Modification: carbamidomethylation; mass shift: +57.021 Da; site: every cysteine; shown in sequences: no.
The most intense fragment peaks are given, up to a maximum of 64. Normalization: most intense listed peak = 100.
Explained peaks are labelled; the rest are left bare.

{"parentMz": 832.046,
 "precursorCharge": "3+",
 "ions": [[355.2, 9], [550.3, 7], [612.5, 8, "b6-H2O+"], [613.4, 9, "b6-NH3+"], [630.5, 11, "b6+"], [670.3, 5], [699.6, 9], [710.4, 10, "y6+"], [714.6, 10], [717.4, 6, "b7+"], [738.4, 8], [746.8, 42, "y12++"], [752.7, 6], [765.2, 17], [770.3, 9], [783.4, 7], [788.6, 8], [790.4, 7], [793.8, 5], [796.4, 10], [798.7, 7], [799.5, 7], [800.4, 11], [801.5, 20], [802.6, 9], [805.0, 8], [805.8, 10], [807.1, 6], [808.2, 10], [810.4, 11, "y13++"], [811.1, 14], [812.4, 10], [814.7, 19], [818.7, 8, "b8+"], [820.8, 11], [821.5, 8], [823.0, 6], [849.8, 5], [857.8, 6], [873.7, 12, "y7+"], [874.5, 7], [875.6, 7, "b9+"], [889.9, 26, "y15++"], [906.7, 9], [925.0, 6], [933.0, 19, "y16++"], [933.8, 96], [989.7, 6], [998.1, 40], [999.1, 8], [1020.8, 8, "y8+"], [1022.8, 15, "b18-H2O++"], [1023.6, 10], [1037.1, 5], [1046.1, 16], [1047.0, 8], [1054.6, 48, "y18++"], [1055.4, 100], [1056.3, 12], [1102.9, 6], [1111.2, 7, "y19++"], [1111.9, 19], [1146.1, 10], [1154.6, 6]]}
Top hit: DASINESTGKPQM[Oxidation]VM[Oxidation]YYNQTKG - confident, 98%
Mods: oxidation on M13 and oxidation on M15
Elemental formula: C104H164N28O39S2
Theoretical neutral mass: 2493.1152 Da
Backbone bonds with an ion: 10 of 21
Measured neutral mass: 2493.116 Da

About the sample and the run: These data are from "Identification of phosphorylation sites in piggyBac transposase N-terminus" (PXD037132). Sample from Homo sapiens. Experimental condition: material: purified piggyBac transposase (excised gel band); extract: in-gel AspN digest. Tandem mass spectra were obtained on LTQ Orbitrap Velos. Low-resolution MS/MS; allow 0.5 m/z on fragment masses.